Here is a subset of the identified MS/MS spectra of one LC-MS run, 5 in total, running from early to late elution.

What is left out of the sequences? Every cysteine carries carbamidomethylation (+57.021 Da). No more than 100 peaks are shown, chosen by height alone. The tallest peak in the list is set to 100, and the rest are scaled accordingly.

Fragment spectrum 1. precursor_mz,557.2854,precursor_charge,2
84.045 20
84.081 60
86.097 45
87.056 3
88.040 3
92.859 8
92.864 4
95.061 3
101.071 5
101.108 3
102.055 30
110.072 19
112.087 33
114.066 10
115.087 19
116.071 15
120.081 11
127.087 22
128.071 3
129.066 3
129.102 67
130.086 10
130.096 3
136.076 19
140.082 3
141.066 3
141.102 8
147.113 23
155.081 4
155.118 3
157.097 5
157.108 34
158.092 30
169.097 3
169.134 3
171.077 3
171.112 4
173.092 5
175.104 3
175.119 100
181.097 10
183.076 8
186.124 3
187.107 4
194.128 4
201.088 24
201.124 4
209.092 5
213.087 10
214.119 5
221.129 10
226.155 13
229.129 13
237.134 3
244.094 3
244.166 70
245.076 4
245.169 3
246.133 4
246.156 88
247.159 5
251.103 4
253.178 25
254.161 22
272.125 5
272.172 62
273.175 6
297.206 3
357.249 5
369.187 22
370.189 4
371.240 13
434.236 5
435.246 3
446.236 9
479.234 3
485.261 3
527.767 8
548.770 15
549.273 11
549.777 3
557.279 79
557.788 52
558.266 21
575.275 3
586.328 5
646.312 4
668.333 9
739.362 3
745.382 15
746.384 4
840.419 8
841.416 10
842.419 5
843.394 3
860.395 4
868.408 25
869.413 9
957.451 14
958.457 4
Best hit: RPDVAEAEAR
P(correct): 0.99
Identified fragments:
ion	m/z
imm E-H2O	84.05
imm D	88.04
imm E	102.06
imm R-NH3	112.09
y1-H2O	157.11
y1-NH3	158.09
y1	175.12
y2-NH3	229.13
b2-NH3	237.13
y2	246.16
y2 isotope	247.16
b2	254.16
int. AEA	272.13
b3	369.19
b3 isotope	370.19
y4	446.24
y9++	479.23
p-NH3++	548.77
p-NH3++ isotope	549.27
p-NH3++ 2nd isotope	549.78
y5	575.28
y6	646.31
b6	668.33
b7	739.36
y7	745.38
y7 isotope	746.38
a8	840.42
y8-NH3	843.39
y8	860.40
b8	868.41
b8 isotope	869.41
y9	957.45
y9 isotope	958.46

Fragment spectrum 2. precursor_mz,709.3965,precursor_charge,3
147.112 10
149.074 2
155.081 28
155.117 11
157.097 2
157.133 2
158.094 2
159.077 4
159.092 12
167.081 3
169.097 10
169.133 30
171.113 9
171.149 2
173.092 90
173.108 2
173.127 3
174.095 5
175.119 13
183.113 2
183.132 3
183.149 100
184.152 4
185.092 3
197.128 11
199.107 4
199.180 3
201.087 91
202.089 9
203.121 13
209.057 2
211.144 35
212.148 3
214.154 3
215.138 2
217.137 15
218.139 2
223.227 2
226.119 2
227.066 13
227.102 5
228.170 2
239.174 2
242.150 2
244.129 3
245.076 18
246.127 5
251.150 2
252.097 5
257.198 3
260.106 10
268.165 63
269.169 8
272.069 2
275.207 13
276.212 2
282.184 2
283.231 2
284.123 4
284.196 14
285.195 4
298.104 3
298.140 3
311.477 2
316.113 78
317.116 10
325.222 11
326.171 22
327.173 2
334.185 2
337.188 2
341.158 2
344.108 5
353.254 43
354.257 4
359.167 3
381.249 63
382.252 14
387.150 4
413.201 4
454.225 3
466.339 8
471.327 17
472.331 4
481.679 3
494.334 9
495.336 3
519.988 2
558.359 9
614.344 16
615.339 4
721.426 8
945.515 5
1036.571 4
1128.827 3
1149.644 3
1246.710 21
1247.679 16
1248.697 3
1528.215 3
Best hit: AEDAPIGLIPIDSLYSPVKK
P(correct): 0.99
Identified fragments:
ion	m/z
y1	147.11
a2	173.09
a2 isotope	174.10
b2	201.09
b2 isotope	202.09
y2-H2O	257.20
int. PIG	268.17
int. PIG isotope	269.17
y2	275.21
y2 isotope	276.21
int. DAP	284.12
int. IGL	284.20
b3-H2O	298.10
b3	316.11
b3 isotope	317.12
int. PVK	325.22
int. PID	326.17
int. PID isotope	327.17
int. PIGL	381.25
int. PIGL isotope	382.25
b4	387.15
int. PIDS	413.20
y4	471.33
y4 isotope	472.33
int. PIGLI	494.33
int. PIGLI isotope	495.34
y5	558.36
y11-NH3++	615.34
y6	721.43
y9	1036.57
y10	1149.64
y11	1246.71

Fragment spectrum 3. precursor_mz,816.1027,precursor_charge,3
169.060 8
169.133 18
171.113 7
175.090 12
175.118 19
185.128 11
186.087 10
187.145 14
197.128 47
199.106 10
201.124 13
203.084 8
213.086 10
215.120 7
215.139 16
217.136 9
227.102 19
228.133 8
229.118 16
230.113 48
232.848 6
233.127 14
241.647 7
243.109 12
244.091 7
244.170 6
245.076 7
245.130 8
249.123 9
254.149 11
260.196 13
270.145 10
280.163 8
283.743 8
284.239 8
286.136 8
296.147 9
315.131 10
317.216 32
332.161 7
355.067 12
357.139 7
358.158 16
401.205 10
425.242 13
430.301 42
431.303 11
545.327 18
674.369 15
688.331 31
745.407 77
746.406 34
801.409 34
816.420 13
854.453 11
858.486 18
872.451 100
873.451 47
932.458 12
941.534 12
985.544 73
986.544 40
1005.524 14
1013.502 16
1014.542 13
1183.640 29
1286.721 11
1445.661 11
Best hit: KAMLEDIAILTGGQM(+15.99)IAEDLGIK
P(correct): 0.99
Identified fragments:
ion	m/z
int. LG	171.11
int. AM-CO	175.09
int. IA	185.13
int. GQ	186.09
int. LT-CO	187.15
int. LT-H2O	197.13
int. DI-CO	201.12
int. AM	203.08
int. LT	215.14
int. ML-CO	217.14
int. DI	229.12
int. GGQ	243.11
int. ED	245.08
int. ML	245.13
y2	260.20
int. DLG	286.14
y3	317.22
int. M(+15.99)IA	332.16
int. LED	358.16
y4	430.30
y4 isotope	431.30
y5	545.33
y6	674.37
b6	688.33
y7	745.41
y7 isotope	746.41
b7	801.41
y8	858.49
b8	872.45
b8 isotope	873.45
y9	1005.52

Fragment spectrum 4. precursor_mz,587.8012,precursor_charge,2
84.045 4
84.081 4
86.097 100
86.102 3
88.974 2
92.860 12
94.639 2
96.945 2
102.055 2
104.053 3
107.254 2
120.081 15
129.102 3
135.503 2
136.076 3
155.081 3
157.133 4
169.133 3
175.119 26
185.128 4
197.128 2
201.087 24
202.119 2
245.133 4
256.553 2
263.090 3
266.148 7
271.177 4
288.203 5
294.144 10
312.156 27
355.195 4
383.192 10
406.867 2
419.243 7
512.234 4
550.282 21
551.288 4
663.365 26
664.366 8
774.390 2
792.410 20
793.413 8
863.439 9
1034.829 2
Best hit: (-17.03)-QSLAEIMMIR
P(correct): 0.99
Identified fragments:
ion	m/z
a1	84.05
imm L/I	86.10
imm E	102.06
imm M	104.05
int. LA-CO	157.13
y1	175.12
int. LA	185.13
int. AE	201.09
int. IM	245.13
int. MM	263.09
y2-NH3	271.18
y2	288.20
b3-H2O	294.14
b3	312.16
a4	355.20
b4	383.19
y3	419.24
b5	512.23
y4	550.28
y4 isotope	551.29
y5	663.37
y5 isotope	664.37
y6	792.41
y6 isotope	793.41
y7	863.44

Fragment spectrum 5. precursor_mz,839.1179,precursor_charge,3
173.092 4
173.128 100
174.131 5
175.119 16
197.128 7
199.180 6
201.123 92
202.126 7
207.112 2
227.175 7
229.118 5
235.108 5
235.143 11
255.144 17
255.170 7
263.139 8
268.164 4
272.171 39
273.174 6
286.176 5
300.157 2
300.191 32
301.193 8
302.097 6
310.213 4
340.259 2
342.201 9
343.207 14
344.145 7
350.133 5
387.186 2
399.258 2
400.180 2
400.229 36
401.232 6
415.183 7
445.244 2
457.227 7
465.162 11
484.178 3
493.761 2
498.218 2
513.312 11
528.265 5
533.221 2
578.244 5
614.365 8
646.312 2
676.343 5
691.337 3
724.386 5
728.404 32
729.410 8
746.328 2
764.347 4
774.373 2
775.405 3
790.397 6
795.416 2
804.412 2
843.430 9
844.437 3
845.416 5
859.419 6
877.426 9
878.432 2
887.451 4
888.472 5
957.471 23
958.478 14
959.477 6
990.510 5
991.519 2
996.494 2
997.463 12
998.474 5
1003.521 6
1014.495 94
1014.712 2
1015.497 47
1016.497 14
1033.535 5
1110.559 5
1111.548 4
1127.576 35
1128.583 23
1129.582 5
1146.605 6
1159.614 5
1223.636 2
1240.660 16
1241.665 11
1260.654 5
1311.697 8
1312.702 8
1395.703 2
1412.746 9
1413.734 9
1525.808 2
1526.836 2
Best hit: SLVYADDLLLTALIGNDNTIGAPR
P(correct): 0.99
Identified fragments:
ion	m/z
int. TA	173.09
a2	173.13
a2 isotope	174.13
y1	175.12
int. LL-CO	199.18
b2	201.12
b2 isotope	202.13
int. YA-CO	207.11
int. LL	227.18
int. DL	229.12
int. YA	235.11
int. VY-CO	235.14
y2-NH3	255.14
int. VY	263.14
int. LTA-H2O	268.16
y2	272.17
y2 isotope	273.17
int. LTA	286.18
b3	300.19
b3 isotope	301.19
int. ADD	302.10
int. LLL	340.26
int. DLL	342.20
y3	343.21
int. DDL	344.15
int. YAD	350.13
int. LLTA	399.26
int. IGND	400.18
y4	400.23
y4 isotope	401.23
int. ADDL	415.18
b4-H2O	445.24
int. DDLL	457.23
int. YADD	465.16
y5	513.31
y6	614.37
y7	728.40
y7 isotope	729.41
b7-H2O	746.33
b7	764.35
y8	843.43
y8 isotope	844.44
b8-H2O	859.42
b8	877.43
b8 isotope	878.43
y9	957.47
y9 isotope	958.48
y9 2nd isotope	959.48
b9	990.51
b9 isotope	991.52
y10-NH3	997.46
y10-NH3 isotope	998.47
y10	1014.50
y10 isotope	1015.50
y10 2nd isotope	1016.50
y11-NH3	1110.56
y11	1127.58
y11 isotope	1128.58
y11 2nd isotope	1129.58
y12-NH3	1223.64
y12	1240.66
y12 isotope	1241.67
y13	1311.70
y13 isotope	1312.70
y14	1412.75

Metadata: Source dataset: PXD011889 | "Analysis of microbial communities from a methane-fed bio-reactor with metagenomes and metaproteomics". Microbial communities from a methane-fed bioreactor using selenate as the electron acceptor were studied to link community members to methane oxidation and selenate reduction. Metagenomes from biological replicates served as the protein database for metaproteomic detection of expressed proteins. The proteins underwent trypsin digestion. For these measurements the instrument was Q Exactive Plus and fragmentation was done by HCD.